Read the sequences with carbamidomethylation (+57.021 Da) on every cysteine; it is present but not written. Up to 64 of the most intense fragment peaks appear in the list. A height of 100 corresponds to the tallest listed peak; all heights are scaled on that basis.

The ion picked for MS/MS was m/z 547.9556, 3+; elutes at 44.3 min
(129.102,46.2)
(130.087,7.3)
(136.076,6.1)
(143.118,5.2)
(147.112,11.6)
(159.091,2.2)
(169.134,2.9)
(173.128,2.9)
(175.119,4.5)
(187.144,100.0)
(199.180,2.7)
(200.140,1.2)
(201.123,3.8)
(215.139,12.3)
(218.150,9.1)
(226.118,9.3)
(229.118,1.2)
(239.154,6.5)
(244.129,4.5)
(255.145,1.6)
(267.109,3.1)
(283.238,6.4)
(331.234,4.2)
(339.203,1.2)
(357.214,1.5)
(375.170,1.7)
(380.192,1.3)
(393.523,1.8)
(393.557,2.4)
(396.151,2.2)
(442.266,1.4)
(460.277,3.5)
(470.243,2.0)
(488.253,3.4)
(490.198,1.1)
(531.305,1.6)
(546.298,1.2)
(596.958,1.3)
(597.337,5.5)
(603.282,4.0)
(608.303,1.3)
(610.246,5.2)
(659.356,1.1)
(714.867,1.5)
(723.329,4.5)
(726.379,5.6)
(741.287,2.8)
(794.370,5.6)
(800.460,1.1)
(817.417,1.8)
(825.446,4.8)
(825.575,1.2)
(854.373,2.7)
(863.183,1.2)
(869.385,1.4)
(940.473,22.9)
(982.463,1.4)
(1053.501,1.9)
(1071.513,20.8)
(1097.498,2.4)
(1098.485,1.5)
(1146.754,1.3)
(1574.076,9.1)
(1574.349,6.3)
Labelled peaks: 129.10 is y1-H2O, 130.09 is y1-NH3, 147.11 is y1, 187.14 is a2, 200.14 is y2-H2O, 201.12 is y2-NH3, 215.14 is b2, 218.15 is y2, 229.12 is internal LD, 244.13 is internal DK, 267.11 is internal EH, 331.23 is y3, 357.21 is internal LDK, 375.17 is internal DKM, 380.19 is internal HEI, 396.15 is internal EHE, 442.27 is y4-H2O, 460.28 is y4, 488.25 is internal LDKM, 490.20 is internal DKMD, 597.34 is y5, 726.38 is y6, 817.42 is b7, 825.45 is y7, 940.47 is y8, 1053.50 is y9-H2O, 1071.51 is y9
First choice: TILDKMDVEHEIAK
How sure: 99%
PTMs: none
Monoisotopic mass: 1640.8444 Da
Precursor mass error: +0.4 ppm
Share of listed intensity explained: 71%
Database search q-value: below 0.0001
Protein's organism: Schistosoma mansoni

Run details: The sample was prepared from Schistosoma mansoni. For digestion, trypsin was used.